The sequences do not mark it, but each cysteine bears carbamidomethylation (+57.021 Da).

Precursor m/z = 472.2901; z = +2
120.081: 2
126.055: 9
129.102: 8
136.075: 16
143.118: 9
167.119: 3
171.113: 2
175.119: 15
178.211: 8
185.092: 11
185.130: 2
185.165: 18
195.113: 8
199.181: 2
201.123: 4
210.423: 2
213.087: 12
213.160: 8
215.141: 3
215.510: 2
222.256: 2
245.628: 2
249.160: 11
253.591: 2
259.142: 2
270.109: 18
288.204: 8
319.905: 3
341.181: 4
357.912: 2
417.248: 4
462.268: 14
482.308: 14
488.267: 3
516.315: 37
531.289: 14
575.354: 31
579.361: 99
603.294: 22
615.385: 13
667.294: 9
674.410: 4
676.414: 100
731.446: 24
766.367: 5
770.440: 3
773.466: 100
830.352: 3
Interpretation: AVPPPPLPR (prob. 85%) / IGPPPIPPR (prob. 10%)
More than one peptide fits the precursor and some of the fragments.
Modifications: none; Error: +0.6 ppm; Bonds covered: 5 of 8; Precursor neutral mass: 942.566 Da
Assigned peaks for the leading candidate:
m/z 143.118: a(2)
m/z 167.119: int PP-CO
m/z 171.113: b(2)
m/z 175.119: y(1)
m/z 195.113: int PP
m/z 462.268: b(5)
m/z 482.308: y(4)
m/z 579.361: y(5)
m/z 676.414: y(6)
m/z 773.466: y(7)

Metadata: The study's record names Spodoptera frugiperda and Trichoplusia ni. Recorded for this sample: strain: High Five; material: cells; extract: tryptic peptides, high pH reversed-phase prefractionated; method: MaxQuant Andromeda peak list, HCD FTMS. Digestion enzyme: trypsin. Multiply charged fragments may be listed at their singly charged m/z, since the data were charge-deconvoluted.